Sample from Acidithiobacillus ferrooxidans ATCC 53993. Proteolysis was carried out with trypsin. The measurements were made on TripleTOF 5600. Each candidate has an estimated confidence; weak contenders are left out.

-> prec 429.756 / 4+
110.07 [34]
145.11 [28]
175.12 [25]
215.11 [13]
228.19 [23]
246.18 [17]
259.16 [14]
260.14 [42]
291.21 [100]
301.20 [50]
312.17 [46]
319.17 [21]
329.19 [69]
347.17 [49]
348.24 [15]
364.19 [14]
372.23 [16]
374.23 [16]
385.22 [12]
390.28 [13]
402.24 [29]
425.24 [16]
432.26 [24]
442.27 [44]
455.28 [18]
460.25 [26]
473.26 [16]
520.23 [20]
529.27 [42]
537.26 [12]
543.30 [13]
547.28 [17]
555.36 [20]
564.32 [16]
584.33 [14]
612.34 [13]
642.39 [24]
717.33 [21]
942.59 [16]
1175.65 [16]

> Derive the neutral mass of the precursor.
Using (m/z − 1.00728) × 4, the mass is 1714.995 Da.

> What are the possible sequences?
[+144.1021]-DSISQVK[+144.1021]ELHK[+144.1021]
Match probability: 0.99

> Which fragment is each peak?
110.07: H immonium
260.14: b1
291.21: y1
319.17: a2
347.17: b2
425.24: precursor-H2O⁴⁺
432.26: a3
460.25: b3
529.27: b4-H2O
547.28: b4
942.59: y5
1175.65: b8

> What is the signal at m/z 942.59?
m/z 942.59 is labelled y5, which refers to the last 5 residues (KELHK), charge 1+.

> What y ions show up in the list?
y1 and y5.

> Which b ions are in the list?
b1, b2, b3, b4 and b8.

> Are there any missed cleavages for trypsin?
The count is 1, after K7.